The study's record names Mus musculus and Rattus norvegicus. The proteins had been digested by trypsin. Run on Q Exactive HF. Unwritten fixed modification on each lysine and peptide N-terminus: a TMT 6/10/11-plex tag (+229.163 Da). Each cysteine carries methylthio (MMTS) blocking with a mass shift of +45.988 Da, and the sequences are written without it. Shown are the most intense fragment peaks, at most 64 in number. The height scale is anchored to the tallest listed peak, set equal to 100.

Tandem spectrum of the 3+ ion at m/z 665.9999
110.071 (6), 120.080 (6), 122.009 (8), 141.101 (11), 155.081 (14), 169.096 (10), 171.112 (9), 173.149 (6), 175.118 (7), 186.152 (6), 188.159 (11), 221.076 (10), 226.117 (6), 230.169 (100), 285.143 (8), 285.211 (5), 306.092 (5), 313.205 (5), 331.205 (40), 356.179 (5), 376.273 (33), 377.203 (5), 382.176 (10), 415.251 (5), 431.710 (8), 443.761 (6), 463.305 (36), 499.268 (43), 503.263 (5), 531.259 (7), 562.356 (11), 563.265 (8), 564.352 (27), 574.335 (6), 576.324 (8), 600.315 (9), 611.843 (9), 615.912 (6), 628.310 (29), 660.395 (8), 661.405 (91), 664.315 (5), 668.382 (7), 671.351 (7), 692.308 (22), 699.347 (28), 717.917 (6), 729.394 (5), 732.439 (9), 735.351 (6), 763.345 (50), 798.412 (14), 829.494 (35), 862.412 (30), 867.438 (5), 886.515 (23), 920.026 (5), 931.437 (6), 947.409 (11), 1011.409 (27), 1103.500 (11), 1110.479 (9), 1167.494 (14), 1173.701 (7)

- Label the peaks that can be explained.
  376.273 is y(1), 463.305 is y(2), 564.352 is y(3), 661.405 is y(4), 331.205 is y(4)++, 732.439 is y(5), 829.494 is y(6), 415.251 is y(6)++, 886.515 is y(7), 443.761 is y(7)++, 377.203 is b(1), 563.265 is b(3), 692.308 is b(4), 763.345 is b(5), 862.412 is b(6), 1011.409 is b(7), 1110.479 is b(8), 1167.494 is b(9), 499.268 is b(3)-CH4SO, 628.310 is b(4)-CH4SO, 699.347 is b(5)-CH4SO, 798.412 is b(6)-CH4SO, 947.409 is b(7)-CH4SO, 1103.500 is b(9)-CH4SO, 664.315 is a(4), 735.351 is a(5), 141.101 is internal PA-CO, 155.081 is internal GP, 169.096 is internal PA, 171.112 is internal AV, 226.117 is internal GPA, 306.092 is internal CVG, 230.169 is whole tag

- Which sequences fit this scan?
    M[+15.9949]ADEAVCVGPAPTSK | almost certain

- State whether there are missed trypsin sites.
  None present.

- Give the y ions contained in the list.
  y1, y2, y3, y4, y5, y6 and y7.

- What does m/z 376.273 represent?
  It is y(1) at m/z 376.273: the last residue (K), charge 1+.